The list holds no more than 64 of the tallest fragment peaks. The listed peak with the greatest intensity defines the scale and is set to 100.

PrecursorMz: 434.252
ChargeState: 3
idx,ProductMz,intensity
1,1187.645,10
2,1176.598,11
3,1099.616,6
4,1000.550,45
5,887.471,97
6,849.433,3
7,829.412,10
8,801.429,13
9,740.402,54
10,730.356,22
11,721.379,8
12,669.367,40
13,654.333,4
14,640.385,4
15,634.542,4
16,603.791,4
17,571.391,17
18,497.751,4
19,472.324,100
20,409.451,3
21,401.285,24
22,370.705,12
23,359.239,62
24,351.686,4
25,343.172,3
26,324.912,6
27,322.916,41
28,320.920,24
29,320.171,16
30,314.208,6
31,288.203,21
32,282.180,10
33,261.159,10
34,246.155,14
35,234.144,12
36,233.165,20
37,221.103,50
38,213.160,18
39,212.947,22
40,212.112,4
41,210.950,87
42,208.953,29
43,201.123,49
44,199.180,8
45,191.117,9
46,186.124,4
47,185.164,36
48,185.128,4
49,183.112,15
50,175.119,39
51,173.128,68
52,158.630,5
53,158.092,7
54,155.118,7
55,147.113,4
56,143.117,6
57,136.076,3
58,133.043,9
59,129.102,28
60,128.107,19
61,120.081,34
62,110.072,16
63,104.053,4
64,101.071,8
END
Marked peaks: 175.119 [y1], 246.155 [y2], 359.239 [y3], 472.324 [y4], 571.391 [y5], 1187.645 [y10], 730.356 [b6], 829.412 [b7], 158.092 [y1-NH3], 801.429 [a7], 133.043 [immonium C(cam)]
Peptide: IKNVDC[+57.0215]VLLAR, very high
Elemental formula: C56H101N17O16S | Calculated monoisotopic mass: 1299.7333 Da | Share of listed intensity explained: 23% | Protein match: S-methyl-5'-thioadenosine phosphorylase (MTAP, Q13126) | Neutral mass: 1299.734 Da

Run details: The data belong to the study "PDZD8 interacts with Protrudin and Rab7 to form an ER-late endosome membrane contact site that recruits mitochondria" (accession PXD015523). The material is from Homo sapiens. Conditions of this sample: strain: HCT116; material: cells; treatment: DSP crosslinking; extract: immunoprecipitation, on-bead tryptic digest. Protein digestion was performed with trypsin. Mass spectrometer used: Q Exactive Plus. The peak lists were processed by MaxQuant, which moves fragments of known charge to their 1+ m/z.